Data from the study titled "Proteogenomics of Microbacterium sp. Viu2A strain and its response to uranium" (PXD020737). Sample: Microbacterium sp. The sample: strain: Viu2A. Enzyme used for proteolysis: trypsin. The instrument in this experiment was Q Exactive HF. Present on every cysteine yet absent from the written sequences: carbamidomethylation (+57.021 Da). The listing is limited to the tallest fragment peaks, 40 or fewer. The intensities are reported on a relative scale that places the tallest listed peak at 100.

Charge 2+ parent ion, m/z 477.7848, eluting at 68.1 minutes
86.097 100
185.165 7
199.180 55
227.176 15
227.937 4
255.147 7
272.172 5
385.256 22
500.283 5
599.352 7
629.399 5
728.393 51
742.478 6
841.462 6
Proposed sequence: IIEVDLPR
Chance of being right: 0.99
Next best: none found
PTMs: none
Elemental formula: C43H75N11O13
Precursor error: +0.5 ppm
What each peak is: 272.172 -> y2, 385.256 -> y3, 500.283 -> y4, 599.352 -> y5, 728.393 -> y6, 227.176 -> b2, 255.147 -> y2-NH3, 199.180 -> a2, 86.097 -> Imm-L/I